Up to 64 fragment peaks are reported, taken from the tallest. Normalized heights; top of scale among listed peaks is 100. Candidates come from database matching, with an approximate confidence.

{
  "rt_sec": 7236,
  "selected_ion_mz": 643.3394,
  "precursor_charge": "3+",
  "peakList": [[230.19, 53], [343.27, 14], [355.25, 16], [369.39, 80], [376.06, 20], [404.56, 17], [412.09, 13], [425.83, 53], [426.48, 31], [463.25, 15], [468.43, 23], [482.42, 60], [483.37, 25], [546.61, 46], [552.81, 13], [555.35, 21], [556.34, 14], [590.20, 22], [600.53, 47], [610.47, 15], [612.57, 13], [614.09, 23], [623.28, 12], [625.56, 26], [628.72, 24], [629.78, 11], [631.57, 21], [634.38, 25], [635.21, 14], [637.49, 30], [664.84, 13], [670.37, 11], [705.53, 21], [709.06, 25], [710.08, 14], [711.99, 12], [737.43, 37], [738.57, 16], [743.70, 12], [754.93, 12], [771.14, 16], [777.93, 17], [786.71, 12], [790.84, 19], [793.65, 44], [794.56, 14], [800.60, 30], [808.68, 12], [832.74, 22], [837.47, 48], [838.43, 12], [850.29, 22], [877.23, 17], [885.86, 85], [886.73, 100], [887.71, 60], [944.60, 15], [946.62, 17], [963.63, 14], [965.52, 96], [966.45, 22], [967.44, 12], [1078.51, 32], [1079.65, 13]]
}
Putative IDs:
  [TMT6plex]-EGLAHLIQSC[Carbamidomethyl]GLGGMR (prob. 99%)
Formula: C78[13C]4H139N24[15N]O24S2; Monoisotopic mass: 1926.9971 Da; Bonds covered: 6 of 15; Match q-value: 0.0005; Protein match: Solute carrier family 12 member 4 (SLC12A4, Q9UP95); Position in protein: 772-787; Protein's organism: Homo sapiens
Assignments: {"b5^2": 369.39, "b6^2": 425.83, "b7^2": 482.42, "b8^2": 546.61, "b9^2 or y6": 590.20, "b4": 600.53, "precursor-H2O^3": 637.49, "y12^2": 664.84, "b5": 737.43, "b5 iso1": 738.57, "b12^2": 754.93, "y8": 837.47, "y8 iso1": 838.43, "b7": 963.63, "y9": 965.52, "y9 iso1": 966.45, "y10": 1078.51, "y10 iso1": 1079.65}

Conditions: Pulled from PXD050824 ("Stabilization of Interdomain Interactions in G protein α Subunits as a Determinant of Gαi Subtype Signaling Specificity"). Species: Homo sapiens. Digested with trypsin. The mass spectrometer used was Orbitrap Fusion, with CID as the fragmentation method. The fragment scans are low resolution (about ±0.5 m/z).